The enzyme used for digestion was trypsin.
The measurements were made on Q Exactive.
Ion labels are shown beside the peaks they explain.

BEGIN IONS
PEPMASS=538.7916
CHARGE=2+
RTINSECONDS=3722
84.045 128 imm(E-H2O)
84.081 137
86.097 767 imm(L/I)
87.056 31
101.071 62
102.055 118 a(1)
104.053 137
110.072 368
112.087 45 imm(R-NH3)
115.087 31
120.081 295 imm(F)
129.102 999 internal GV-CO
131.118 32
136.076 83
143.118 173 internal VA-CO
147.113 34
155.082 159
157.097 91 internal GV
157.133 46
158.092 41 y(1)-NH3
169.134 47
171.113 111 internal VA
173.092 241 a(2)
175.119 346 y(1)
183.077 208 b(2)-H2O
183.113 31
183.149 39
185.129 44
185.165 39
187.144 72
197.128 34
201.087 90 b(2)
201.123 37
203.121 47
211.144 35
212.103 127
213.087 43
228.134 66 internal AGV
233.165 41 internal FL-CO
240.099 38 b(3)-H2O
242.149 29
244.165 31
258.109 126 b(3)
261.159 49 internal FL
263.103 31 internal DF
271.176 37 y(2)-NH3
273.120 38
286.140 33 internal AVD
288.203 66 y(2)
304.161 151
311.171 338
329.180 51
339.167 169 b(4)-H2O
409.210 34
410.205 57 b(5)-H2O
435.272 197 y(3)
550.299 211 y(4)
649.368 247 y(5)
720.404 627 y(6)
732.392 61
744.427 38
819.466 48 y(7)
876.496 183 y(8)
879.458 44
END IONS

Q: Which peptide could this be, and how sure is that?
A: EAGVAVDFLR, probability 99%

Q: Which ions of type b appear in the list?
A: b2 and b3.

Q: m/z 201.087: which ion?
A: m/z 201.087 is labelled b(2), which refers to the first 2 residues (EA), charge 1+.

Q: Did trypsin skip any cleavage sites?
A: No, none.